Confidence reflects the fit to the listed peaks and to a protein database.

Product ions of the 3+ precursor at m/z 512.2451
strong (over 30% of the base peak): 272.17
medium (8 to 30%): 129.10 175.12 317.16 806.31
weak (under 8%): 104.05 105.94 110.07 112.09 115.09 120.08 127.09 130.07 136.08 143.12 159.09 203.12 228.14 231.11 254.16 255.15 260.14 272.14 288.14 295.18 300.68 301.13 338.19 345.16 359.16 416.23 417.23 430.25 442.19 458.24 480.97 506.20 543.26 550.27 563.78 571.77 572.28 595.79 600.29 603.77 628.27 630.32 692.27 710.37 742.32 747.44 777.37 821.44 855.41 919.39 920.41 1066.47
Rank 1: GGT[Dehydrated]FINWM[Oxidation]KDDPR
Match confidence: medium
Could also be: none
Fragment ions:
m/z 104.05: immonium M
m/z 112.09: immonium R-NH3
m/z 120.08: immonium F
m/z 159.09: immonium W
m/z 175.12: y1
m/z 203.12: int. T[Dehydrated]F-CO
m/z 228.14: int. IN
m/z 231.11: int. T[Dehydrated]F
m/z 254.16: y2-H2O
m/z 255.15: y2-NH3
m/z 272.17: y2
m/z 288.14: int. GT[Dehydrated]F
m/z 317.16: a4
m/z 345.16: b4
m/z 359.16: int. KDD
m/z 430.25: a5
m/z 458.24: b5
m/z 506.20: int. M[Oxidation]KDD
m/z 572.28: b6
m/z 595.79: y9^2
m/z 630.32: y5

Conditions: The biological material was derived from Acididesulfobacillus acetoxydans. Conditions of this sample: strain: DSM 29876; material: cells; medium: anoxic basal medium with glycerol and yeast extract; time: mid-exponential phase; treatment: sulfate as electron acceptor (20 mM sulfate). Protease used: trypsin. The mass spectrometer used was Orbitrap Exploris 480, with HCD as the fragmentation method.